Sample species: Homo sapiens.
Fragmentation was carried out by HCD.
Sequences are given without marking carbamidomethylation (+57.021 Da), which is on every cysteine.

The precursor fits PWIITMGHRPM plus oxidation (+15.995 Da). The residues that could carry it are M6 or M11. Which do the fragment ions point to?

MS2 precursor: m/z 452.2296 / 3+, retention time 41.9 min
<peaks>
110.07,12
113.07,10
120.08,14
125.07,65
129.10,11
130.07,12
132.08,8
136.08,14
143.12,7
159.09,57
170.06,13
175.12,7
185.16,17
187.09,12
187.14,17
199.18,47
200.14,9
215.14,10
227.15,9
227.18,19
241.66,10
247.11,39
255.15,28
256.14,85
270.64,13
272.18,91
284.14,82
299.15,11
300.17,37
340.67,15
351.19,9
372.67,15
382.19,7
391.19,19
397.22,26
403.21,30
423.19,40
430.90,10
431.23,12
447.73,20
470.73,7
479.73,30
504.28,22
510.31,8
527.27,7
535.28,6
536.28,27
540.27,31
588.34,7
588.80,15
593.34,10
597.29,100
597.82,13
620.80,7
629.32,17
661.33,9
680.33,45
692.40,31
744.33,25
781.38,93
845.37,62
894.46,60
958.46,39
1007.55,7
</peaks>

It sits on M6: PWIITM[Oxidation]GHRPM. The site that agrees with y2 at 247.11, y4 at 540.27 and y5 at 597.29 is M6 and not M11.

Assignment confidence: 0.99
Peak labels: H immonium 110.07, W immonium 159.09, internal IT-CO 187.14, internal II-CO 199.18, internal IT 215.14, internal II 227.18, y2 247.11, a2 256.14, y4 2+ 270.64, internal WI-CO 272.18, b2 284.14, y5 2+ 299.15, internal WI 300.17, y6-CH4SO 2+ 340.67, y6 2+ 372.67, y7-CH4SO 2+ 391.19, b3 397.22, y3 403.21, y7 2+ 423.19, precursor-CH4SO 3+ 430.90, precursor-CH4SO 3+ 13C 431.23, y8-CH4SO 2+ 447.73, y8-H2O 2+ 470.73, y8 2+ 479.73, y9-CH4SO 2+ 504.28, b4 510.31, y9-H2O 2+ 527.27, y9 2+ 536.28, y4 540.27, b5-H2O 593.34, y5 597.29, y10-NH3 2+ 620.80, y10 2+ 629.32, y6-CH4SO 680.33, y6 744.33, y7-CH4SO 781.38, y7 845.37, y8-CH4SO 894.46, y8 958.46, y9-CH4SO 1007.55